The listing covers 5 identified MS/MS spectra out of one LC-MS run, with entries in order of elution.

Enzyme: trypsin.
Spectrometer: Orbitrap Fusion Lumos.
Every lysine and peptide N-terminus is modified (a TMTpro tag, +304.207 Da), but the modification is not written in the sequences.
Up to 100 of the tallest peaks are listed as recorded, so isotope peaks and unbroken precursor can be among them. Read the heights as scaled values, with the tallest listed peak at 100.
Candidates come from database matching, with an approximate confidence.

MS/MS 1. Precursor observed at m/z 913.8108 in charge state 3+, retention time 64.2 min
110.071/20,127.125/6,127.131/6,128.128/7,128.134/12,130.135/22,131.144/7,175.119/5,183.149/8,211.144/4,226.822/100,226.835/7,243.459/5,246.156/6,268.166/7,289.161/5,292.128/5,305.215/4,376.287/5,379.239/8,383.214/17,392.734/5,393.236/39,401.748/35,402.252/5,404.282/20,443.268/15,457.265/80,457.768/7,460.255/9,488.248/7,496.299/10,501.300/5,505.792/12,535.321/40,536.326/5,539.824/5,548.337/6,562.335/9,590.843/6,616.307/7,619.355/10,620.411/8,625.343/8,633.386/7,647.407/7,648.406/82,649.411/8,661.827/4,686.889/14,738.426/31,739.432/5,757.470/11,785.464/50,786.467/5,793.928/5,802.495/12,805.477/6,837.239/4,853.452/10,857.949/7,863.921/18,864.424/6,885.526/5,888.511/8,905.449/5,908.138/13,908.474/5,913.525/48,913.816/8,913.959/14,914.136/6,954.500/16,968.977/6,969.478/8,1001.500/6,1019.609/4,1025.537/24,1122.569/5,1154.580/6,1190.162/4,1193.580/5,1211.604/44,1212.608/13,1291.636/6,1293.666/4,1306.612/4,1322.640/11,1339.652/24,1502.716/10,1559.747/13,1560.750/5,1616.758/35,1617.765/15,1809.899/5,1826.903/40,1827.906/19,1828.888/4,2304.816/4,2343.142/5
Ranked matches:
- VMIHQPLGGYQGQ(deam)ATDIEIHAR [99%]
Fragment assignments: 110.071 immonium H, 127.125 reporter, 127.131 reporter, 128.128 reporter, 128.134 reporter, 130.135 reporter, 131.144 reporter, 175.119 y1, 183.149 int(PL-CO), 211.144 int(PL), 246.156 y2, 268.166 int(PLG), 292.128 int(YQ), 305.215 whole tag, 376.287 a1, 383.214 y3, 393.236 b4++, 404.282 b1, 457.265 b5++, 457.768 b5++ iso1, 488.248 int(PLGGY), 496.299 y4, 505.792 b6++, 535.321 b2, 536.326 b2 iso1, 562.335 b7++, 590.843 b8++, 616.307 int(PLGGYQ), 619.355 b9++, 620.411 a3, 625.343 y5, 648.406 b3, 649.411 b3 iso1, 738.426 y6, 739.432 y6 iso1, 757.470 a4, 785.464 b4, 786.467 b4 iso1, 853.452 y7, 857.949 b13++, 905.449 y17-NH3++, 908.138 precursor-NH3+++, 908.474 precursor-NH3+++ iso1, 913.816 precursor+++, 954.500 y8, 968.977 y18-H2O++, 969.478 y18-H2O++ iso1, 1001.500 b16++, 1025.537 y9, 1122.569 b18++, 1154.580 y10, 1193.580 y11-H2O, 1211.604 y11, 1212.608 y11 iso1, 1322.640 y12-NH3, 1339.652 y12, 1502.716 y13, 1559.747 y14, 1560.750 y14 iso1, 1616.758 y15, 1617.765 y15 iso1, 1826.903 y17, 1827.906 y17 iso1

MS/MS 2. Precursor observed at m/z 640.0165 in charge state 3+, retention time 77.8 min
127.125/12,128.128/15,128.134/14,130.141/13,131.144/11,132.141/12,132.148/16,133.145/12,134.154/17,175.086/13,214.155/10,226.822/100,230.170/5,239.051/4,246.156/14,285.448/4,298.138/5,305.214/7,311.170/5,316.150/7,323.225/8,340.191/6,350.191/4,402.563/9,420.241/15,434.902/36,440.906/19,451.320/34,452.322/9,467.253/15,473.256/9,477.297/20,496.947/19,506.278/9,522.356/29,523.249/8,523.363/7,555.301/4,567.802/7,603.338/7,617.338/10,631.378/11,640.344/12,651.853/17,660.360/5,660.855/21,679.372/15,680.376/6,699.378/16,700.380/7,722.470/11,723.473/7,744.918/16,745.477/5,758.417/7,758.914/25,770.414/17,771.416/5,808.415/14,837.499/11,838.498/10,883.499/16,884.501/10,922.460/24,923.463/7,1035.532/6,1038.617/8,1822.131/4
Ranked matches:
- TAW(ox)ENIIAPQLDAR [90%]
Fragment assignments: 127.125 reporter, 128.128 reporter, 128.134 reporter, 130.141 reporter, 131.144 reporter, 132.141 reporter, 132.148 reporter, 133.145 reporter, 134.154 reporter, 246.156 y2, 305.214 whole tag, 350.191 y6++, 477.297 b2, 679.372 b3, 680.376 b3 iso1, 699.378 y6, 700.380 y6 iso1, 770.414 y7, 771.416 y7 iso1, 808.415 b4, 883.499 y8, 884.501 y8 iso1, 922.460 b5, 923.463 b5 iso1, 1035.532 b6

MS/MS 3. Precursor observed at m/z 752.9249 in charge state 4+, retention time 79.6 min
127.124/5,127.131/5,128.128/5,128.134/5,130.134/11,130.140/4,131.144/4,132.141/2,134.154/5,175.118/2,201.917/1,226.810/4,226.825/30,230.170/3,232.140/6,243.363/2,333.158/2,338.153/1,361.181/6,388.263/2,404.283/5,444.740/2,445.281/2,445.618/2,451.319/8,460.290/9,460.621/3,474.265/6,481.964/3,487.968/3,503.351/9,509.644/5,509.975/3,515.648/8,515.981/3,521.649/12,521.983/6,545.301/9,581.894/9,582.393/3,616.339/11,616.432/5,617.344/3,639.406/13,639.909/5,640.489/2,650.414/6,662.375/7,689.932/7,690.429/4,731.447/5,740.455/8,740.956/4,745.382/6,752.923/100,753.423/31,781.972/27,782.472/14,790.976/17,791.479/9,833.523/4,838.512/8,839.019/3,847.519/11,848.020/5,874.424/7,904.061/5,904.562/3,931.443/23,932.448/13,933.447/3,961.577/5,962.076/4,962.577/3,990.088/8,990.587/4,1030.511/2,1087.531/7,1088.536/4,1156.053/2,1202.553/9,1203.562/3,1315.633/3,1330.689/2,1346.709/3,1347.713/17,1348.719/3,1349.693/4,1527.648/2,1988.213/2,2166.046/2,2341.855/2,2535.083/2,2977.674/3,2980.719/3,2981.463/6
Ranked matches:
- VVINKDTTTIIDGVGEEAAIQ(deam)GR [99%]
Fragment assignments: 127.124 reporter, 127.131 reporter, 128.128 reporter, 128.134 reporter, 130.134 reporter, 130.140 reporter, 131.144 reporter, 132.141 reporter, 134.154 reporter, 175.118 y1, 232.140 y2, 361.181 y3, 404.283 b1, 474.265 y4, 503.351 b2, 545.301 y5, 581.894 b5++, 582.393 b5++ iso1, 616.339 y6, 616.432 b3, 617.344 y6 iso1, 639.406 b6++, 639.909 b6++ iso1, 662.375 int(NKD), 689.932 b7++, 690.429 b7++ iso1, 731.447 b8-H2O++, 740.455 b8++, 740.956 b8++ iso1, 745.382 y7, 752.923 precursor++++, 781.972 b9-H2O++, 782.472 b9-H2O++ iso1, 790.976 b9++, 791.479 b9++ iso1, 838.512 b10-H2O++, 839.019 b10-H2O++ iso1, 847.519 b10++, 848.020 b10++ iso1, 874.424 y8, 904.061 b11++, 904.562 b11++ iso1, 931.443 y9, 932.448 y9 iso1, 933.447 y9 iso2, 961.577 b12++, 962.076 b12++ iso1, 962.577 b12++ iso2, 990.088 b13++, 990.587 b13++ iso1, 1030.511 y10, 1087.531 y11, 1088.536 y11 iso1, 1202.553 y12, 1203.562 y12 iso1, 1315.633 y13

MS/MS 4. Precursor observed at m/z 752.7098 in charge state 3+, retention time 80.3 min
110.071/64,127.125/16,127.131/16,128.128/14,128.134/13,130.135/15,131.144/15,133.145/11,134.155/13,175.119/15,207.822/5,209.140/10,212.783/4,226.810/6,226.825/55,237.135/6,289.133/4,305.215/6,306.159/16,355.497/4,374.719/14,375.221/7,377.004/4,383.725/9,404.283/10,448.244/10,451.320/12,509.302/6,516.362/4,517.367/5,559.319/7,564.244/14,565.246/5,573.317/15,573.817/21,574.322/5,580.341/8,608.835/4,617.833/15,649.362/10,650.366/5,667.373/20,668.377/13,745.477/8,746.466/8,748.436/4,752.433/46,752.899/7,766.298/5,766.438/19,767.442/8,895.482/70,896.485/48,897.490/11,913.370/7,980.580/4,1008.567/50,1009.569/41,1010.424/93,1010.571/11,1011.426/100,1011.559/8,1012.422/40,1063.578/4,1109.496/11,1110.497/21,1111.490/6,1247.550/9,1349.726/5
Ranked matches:
- GFASVEIHVPFSDEEMR as its M+2 isotope [99%]
Fragment assignments: 110.071 immonium H, 127.125 reporter, 127.131 reporter, 128.128 reporter, 128.134 reporter, 130.135 reporter, 131.144 reporter, 133.145 reporter, 134.155 reporter, 175.119 y1, 209.140 int(HV-CO), 237.135 int(HV), 289.133 y2-NH3, 305.215 whole tag, 306.159 y2, 509.302 b2, 564.244 y4, 565.246 y4 iso1, 573.317 b8++, 573.817 b8++ iso1, 574.322 b8++ iso2, 580.341 b3, 649.362 b4-H2O, 650.366 b4-H2O iso1, 667.373 b4, 668.377 b4 iso1, 748.436 b5-H2O, 766.298 y6, 766.438 b5, 767.442 b5 iso1, 895.482 b6, 896.485 b6 iso1, 897.490 b6 iso2, 913.370 y7, 1008.567 b7, 1009.569 b7 iso1, 1010.424 y8, 1010.571 b7 iso2, 1011.426 y8 iso1, 1012.422 y8 iso2, 1109.496 y9, 1110.497 y9 iso1

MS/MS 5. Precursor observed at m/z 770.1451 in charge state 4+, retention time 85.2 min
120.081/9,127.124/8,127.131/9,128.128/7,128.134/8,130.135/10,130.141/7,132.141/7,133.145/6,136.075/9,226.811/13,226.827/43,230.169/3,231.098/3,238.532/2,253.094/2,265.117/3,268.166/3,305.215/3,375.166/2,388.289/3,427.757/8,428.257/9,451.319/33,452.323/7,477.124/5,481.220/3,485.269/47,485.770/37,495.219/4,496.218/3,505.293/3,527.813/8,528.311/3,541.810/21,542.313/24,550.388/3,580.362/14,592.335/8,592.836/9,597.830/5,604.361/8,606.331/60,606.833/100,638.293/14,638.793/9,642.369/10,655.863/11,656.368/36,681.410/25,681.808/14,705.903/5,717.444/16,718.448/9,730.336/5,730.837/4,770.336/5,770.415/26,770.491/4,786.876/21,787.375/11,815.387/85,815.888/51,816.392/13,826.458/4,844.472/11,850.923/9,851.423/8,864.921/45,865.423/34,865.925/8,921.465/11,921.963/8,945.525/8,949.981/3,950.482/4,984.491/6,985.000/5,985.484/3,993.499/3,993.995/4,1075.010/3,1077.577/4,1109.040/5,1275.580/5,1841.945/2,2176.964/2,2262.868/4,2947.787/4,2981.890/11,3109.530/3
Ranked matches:
- YRYEEDN(deam)SPLGVIGSFTYTEK [90%]
Fragment assignments: 120.081 immonium F, 127.124 reporter, 127.131 reporter, 128.128 reporter, 128.134 reporter, 130.135 reporter, 130.141 reporter, 132.141 reporter, 133.145 reporter, 136.075 immonium Y, 268.166 int(PLG), 305.215 whole tag, 451.319 y1, 452.323 y1 iso1, 580.362 y2, 638.293 b7++, 638.793 b7++ iso1, 681.410 y3, 681.808 b8++, 730.336 b9++, 730.837 b9++ iso1, 786.876 b10++, 787.375 b10++ iso1, 815.387 b11++, 815.888 b11++ iso1, 816.392 b11++ iso2, 826.458 y4-H2O, 844.472 y4, 864.921 b12++, 865.423 b12++ iso1, 865.925 b12++ iso2, 921.465 b13++, 921.963 b13++ iso1, 945.525 y5, 949.981 b14++, 950.482 b14++ iso1, 984.491 b15-H2O++, 985.000 b15-H2O++ iso1, 993.499 b15++, 993.995 b15++ iso1, 1109.040 b17-NH3++, 1275.580 b7